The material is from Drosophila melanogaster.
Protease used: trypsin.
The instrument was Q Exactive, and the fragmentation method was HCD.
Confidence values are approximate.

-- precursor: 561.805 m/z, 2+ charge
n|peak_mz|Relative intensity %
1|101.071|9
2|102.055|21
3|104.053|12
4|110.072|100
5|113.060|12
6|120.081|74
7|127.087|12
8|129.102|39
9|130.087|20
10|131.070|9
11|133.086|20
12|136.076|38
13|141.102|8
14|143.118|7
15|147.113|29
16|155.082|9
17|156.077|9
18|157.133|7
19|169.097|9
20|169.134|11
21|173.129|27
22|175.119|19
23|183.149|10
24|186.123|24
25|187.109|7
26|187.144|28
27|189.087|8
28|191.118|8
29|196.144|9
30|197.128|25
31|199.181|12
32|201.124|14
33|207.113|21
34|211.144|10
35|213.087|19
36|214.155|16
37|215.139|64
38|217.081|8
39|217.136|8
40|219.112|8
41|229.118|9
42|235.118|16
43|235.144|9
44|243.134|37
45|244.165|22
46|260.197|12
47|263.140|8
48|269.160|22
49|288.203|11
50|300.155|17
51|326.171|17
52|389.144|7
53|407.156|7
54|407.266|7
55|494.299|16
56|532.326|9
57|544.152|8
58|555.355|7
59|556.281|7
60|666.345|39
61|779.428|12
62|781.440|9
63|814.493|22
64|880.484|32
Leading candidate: LETIGDSFLK
Probability correct: 99%
Modifications: none | Elemental formula: C51H83N11O17 | Calculated monoisotopic mass: 1121.5968 Da | Matched intensity: 37% | Cleavages seen: 7 of 9 | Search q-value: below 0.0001 | From protein: Endoribonuclease Dcr-1 (Dcr-1, Q9VCU9) | Location: 1744-1753 | Protein's organism: Drosophila melanogaster | Residues whose order the peaks leave open: L1-E2, G5-D6
Assigned peaks:
102.055,Imm-E
120.081,Imm-F
129.102,y1-H2O+
130.087,y1-NH3+
147.113,y1+
215.139,a2+
243.134,b2+
260.197,y2+
326.171,b3-H2O+
407.156,internal GDSF
407.266,y3+
494.299,y4+
666.345,y6+
779.428,y7+
880.484,y8+